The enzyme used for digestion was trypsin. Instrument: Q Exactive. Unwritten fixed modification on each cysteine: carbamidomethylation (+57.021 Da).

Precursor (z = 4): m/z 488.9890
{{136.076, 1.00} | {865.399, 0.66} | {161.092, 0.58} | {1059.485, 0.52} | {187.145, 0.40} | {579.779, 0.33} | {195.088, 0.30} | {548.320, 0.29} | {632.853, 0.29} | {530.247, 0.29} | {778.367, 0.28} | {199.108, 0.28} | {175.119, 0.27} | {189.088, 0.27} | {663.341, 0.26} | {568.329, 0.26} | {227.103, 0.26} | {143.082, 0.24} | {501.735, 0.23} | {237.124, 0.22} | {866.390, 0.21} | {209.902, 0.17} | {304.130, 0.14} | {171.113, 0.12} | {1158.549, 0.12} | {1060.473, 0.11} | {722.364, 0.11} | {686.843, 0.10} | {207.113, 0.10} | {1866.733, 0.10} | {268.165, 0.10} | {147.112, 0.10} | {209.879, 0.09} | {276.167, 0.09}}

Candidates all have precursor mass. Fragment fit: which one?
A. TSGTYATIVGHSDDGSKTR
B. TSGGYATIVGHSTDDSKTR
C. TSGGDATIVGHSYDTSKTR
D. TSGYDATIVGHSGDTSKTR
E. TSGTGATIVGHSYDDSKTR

A, sequence TSGTYATIVGHSDDGSKTR. In terms of matched b and y ions, the counts are 14 for A, 3 for B, 3 for C, 3 for D and 3 for E.

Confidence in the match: 0.99
Fragment annotation:
136.076  Imm-Y
161.092  a2
175.119  y1
189.088  b2
195.088  internal-GH
276.167  y2
501.735  y9++
530.247  y10++
548.320  y5
579.779  y11++
663.341  y6
686.843  y13++
722.364  y14++
778.367  y7
865.399  y8
1059.485  y10
1158.549  y11